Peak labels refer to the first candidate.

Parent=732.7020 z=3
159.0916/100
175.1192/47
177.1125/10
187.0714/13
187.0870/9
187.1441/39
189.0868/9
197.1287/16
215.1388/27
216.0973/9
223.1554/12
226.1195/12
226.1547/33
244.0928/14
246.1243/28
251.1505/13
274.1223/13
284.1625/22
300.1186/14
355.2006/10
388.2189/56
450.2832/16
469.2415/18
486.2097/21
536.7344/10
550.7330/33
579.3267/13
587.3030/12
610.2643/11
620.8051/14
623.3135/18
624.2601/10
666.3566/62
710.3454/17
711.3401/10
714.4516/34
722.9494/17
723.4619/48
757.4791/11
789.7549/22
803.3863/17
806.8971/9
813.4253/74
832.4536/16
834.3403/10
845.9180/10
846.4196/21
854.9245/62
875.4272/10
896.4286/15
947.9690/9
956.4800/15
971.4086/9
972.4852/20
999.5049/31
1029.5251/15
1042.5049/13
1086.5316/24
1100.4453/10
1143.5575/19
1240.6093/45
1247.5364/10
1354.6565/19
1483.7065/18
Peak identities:
y1	175.12
y3	450.28
y4	579.33
y5	666.36
y6	813.43
y7	999.50
y8	1086.53
y9	1143.56
y10	1240.61
y10^2	620.81
y11	1354.66
y12	1483.71
y14^2	854.92
y15^2	947.97
b2	215.14
b8	956.48
y14-18^2	845.92
y14-17^2	846.42
b2-18	197.13
b3-18	284.16
a2	187.14
internal TS	189.09
internal EN-28	216.10
internal PK	226.15
internal EN	244.09
internal PKE	355.20
internal PKEN	469.24
internal PKENPG	623.31
Imm-W	159.09
Peptide matches:
* ITSWPKENPGSWFSEFKR [99%]
Chemical formula: C103H146N26O28
Theoretical neutral mass: 2195.0800 Da
Species: Homo sapiens

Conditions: The material is from Homo sapiens. Sample details: strain: primary adipose-derived stem cells; medium: StemPro E8 serum- and albumin-free medium; time: 24 h preconditioning; method: nanoUPLC C18 reversed phase, Q Exactive Plus, positive mode, label-free. Protein digestion was performed with trypsin. Dissociation method: HCD.